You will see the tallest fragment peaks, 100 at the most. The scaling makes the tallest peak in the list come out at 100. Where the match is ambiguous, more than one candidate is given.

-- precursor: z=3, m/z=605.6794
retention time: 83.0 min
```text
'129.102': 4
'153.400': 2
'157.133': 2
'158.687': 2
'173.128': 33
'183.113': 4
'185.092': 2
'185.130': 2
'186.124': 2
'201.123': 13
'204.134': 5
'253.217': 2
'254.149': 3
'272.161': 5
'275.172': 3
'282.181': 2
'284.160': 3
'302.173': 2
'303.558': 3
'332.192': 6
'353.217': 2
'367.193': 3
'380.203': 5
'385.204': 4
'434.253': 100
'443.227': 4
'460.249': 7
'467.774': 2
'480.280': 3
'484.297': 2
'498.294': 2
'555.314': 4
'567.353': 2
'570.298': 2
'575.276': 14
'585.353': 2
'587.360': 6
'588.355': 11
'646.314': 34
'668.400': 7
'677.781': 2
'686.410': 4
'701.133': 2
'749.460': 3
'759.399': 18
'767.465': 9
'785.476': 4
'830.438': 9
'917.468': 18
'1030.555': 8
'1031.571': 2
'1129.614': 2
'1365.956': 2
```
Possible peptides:
1. SLTTLGLVISALADQGAGK (firm, 99%)
Modifications: none; Theoretical neutral mass: 1814.0149 Da; Mass error: +0.8 ppm; Backbone bonds with an ion: 13 of 18; Source protein: Kinesin family member 13B (KIF13B, A0A3Q1NM85); Observed mass: 1814.016 Da; Residues whose order the peaks leave open: S1-L2, T4-L7, G18-K19
Annotated peaks: {"y1-H2O": 129.10, "int AL-CO": 157.13, "a2": 173.13, "b2-H2O": 183.11, "int AL": 185.13, "y2-H2O": 186.12, "b2": 201.12, "y2": 204.13, "int TLG-H2O": 254.15, "int TLG": 272.16, "y3": 275.17, "b3-H2O": 284.16, "b3": 302.17, "y4": 332.19, "y8++": 380.20, "b4-H2O": 385.20, "y5-NH3": 443.23, "y5": 460.25, "b5-H2O": 498.29, "b6-H2O": 555.31, "y6": 575.28, "y7": 646.31, "b7-H2O": 668.40, "b7": 686.41, "y8": 759.40, "b8-H2O": 767.47, "b8": 785.48, "y9": 830.44, "y10": 917.47, "y11": 1030.56, "y12": 1129.61}

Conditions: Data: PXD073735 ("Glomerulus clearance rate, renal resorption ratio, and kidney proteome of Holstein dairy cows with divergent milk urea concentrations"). The sample originates from Bos taurus. Recorded for this sample: strain: German Holstein; material: kidney cortex and medulla; medium: total mixed ration, 15% crude protein. For digestion, trypsin was used. The mass spectrometer was Q Exactive HF.